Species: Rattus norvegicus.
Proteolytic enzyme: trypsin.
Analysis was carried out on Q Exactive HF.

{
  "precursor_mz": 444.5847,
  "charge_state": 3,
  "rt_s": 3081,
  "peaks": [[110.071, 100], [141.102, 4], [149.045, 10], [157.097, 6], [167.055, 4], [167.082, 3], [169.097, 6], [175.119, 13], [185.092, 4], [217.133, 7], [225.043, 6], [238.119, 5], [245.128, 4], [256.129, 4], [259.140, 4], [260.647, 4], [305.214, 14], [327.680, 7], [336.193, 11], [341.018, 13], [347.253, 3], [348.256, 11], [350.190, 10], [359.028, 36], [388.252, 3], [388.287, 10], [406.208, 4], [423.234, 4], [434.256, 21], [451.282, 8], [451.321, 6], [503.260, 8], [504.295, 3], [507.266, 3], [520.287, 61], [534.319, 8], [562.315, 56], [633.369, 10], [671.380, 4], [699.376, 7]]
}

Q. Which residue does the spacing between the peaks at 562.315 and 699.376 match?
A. Gap: 137.061 | Match: histidine (H) | Residue mass: 137.059

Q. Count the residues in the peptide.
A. The peptide has 8 residues.

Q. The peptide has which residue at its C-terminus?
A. Arginine, written R.

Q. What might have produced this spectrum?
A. (tmtpro)-EQHLPFTR
Probability correct: 99%
Runners-up: nothing close

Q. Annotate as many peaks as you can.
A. 110.071 -> immonium H, 175.119 -> y1+, 217.133 -> int(PF-CO), 245.128 -> int(PF), 259.140 -> y2-NH3+, 260.647 -> y4++, 305.214 -> tag ion, 350.190 -> b3++, 406.208 -> y3-NH3+, 423.234 -> y3+, 434.256 -> b1+, 503.260 -> y4-NH3+, 520.287 -> y4+, 534.319 -> a2+, 562.315 -> b2+, 633.369 -> y5+, 671.380 -> a3+, 699.376 -> b3+

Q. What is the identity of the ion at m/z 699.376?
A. The identity of the m/z 699.376 peak is b3+: the first 3 residues (EQH), charge 1+.

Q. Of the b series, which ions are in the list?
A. b1, b2 and b3.

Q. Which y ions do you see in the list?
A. y1, y3, y4 and y5.

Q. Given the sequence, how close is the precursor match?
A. Error +0.3 ppm vs. calculated m/z 444.5846.